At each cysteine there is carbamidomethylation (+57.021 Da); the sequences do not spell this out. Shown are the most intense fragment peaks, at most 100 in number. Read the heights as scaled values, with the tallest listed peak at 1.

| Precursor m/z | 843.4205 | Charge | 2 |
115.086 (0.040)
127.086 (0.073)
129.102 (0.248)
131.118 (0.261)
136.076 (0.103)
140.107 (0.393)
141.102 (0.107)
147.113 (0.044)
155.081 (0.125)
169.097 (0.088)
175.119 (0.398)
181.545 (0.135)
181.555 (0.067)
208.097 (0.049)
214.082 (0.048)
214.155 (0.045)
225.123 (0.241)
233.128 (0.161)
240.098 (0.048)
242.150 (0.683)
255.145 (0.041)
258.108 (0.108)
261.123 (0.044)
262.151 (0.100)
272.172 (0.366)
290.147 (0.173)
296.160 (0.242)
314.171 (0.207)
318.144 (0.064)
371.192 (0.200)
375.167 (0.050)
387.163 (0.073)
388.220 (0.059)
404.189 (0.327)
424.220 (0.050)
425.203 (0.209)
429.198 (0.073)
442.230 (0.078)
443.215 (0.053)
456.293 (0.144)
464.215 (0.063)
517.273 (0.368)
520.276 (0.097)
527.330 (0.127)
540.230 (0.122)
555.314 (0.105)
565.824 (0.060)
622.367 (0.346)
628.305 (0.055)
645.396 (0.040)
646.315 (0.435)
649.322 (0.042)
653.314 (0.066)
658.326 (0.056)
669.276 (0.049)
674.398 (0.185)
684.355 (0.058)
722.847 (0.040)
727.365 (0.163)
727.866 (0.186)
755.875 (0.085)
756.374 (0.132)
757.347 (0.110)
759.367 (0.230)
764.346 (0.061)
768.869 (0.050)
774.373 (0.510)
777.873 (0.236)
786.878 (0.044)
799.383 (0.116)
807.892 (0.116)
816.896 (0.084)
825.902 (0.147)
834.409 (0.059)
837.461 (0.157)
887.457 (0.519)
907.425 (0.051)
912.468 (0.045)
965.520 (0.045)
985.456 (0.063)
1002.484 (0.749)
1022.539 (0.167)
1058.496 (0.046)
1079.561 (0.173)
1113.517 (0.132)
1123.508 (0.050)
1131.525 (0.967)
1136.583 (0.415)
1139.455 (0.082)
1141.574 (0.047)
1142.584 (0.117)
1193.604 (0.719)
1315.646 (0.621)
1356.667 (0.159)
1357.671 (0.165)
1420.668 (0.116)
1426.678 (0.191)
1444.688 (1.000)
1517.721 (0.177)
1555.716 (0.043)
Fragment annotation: 175.12 -> y1; 214.16 -> a2; 225.12 -> b2-NH3; 240.10 -> internal QE-H2O; 242.15 -> b2; 258.11 -> internal QE; 290.15 -> y2; 296.16 -> internal EK(prop)-H2O; 314.17 -> internal EK(prop); 371.19 -> b3; 387.16 -> y3-NH3; 404.19 -> y3; 424.22 -> internal QEK(prop)-H2O; 425.20 -> internal EK(prop)E-H2O; 429.20 -> internal K(prop)ED; 442.23 -> internal QEK(prop); 443.22 -> internal EK(prop)E; 517.27 -> y4; 555.31 -> b4; 628.31 -> y5-H2O; 646.32 -> y5; 649.32 -> y10-H2O^2; 658.33 -> y10^2; 684.36 -> b5; 722.85 -> y11^2; 757.35 -> y6-NH3; 774.37 -> y6; 777.87 -> y12-H2O^2; 786.88 -> y12^2; 799.38 -> b6; 834.41 -> p-H2O^2; 887.46 -> y7; 912.47 -> b7; 985.46 -> y8-NH3; 1002.48 -> y8; 1113.52 -> y9-H2O; 1131.53 -> y9; 1315.65 -> y10; 1426.68 -> y11-H2O; 1444.69 -> y11; 1555.72 -> y12-NH3
Peptide call: LQEK(prop)EDLQELNDR [good]
Mods: propionylation on K4 | Molecular formula: C70H116N20O28 | Calculated mass: 1684.8268 Da | Error: -0.2 ppm | Explained intensity: 55% | Bonds covered: 12 of 12 | Protein match: Prelamin-A/C (LMNA, P02545) | Location: 29-41

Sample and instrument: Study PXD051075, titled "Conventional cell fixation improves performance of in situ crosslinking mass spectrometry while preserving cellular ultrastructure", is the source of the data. The study covers Escherichia coli and Homo sapiens. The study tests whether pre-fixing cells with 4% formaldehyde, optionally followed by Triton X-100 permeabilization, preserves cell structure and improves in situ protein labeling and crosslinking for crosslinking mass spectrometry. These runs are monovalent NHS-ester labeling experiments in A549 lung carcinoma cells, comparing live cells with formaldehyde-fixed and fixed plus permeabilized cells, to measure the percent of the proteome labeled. enzyme=trypsin. Acquisition details: instrument Orbitrap Eclipse, fragmentation HCD.